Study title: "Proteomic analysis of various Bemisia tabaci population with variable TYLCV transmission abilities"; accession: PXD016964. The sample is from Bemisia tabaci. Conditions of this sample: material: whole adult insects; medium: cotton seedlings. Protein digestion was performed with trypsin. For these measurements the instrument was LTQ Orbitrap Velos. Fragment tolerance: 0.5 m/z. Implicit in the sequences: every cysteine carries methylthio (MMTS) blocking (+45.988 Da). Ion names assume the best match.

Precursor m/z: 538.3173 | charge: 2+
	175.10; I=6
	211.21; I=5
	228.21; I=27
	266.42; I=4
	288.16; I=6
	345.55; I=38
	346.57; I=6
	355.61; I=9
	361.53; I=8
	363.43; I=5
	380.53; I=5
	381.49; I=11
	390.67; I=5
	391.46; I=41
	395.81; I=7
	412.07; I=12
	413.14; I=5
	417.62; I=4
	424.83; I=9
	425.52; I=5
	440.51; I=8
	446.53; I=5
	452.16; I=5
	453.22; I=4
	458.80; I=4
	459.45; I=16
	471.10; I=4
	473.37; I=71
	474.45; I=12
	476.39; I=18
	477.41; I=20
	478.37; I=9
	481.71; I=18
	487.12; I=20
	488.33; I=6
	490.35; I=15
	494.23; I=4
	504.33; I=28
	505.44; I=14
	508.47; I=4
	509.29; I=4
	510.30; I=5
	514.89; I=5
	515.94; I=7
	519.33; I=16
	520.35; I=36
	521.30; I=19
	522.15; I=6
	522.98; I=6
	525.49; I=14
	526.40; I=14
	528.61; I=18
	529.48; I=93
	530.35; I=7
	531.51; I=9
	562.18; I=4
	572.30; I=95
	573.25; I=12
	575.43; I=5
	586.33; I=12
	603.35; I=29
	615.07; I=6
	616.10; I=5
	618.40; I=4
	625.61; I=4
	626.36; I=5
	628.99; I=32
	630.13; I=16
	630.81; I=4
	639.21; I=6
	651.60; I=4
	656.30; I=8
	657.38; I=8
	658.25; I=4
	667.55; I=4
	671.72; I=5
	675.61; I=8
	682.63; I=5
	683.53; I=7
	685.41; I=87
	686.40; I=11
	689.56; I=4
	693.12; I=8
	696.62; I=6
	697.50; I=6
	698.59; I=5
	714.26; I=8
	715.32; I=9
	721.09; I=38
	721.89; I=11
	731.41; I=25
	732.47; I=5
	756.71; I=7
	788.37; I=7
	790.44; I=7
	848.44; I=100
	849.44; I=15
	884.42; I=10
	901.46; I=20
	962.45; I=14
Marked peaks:
y1 175.10
b2-NH3 211.21
b2 228.21
y2 288.16
b3 391.46
y7^2 424.83
y4 473.37
y4+i 474.45
y8^2 481.71
b4 504.33
precursor-H2O^2 529.48
y5 572.30
y5+i 573.25
b5-NH3 586.33
b5 603.35
y6 685.41
y6+i 686.40
b6 731.41
b6+i 732.47
b7 788.37
y7 848.44
y7+i 849.44
b8-NH3 884.42
b8 901.46
y8 962.45
ID: INYLVQGIR (prob. 99%)
Elemental formula: C49H82N14O13
Explained intensity: 52%
Species: Bemisia tabaci
Residues the ladder does not order: none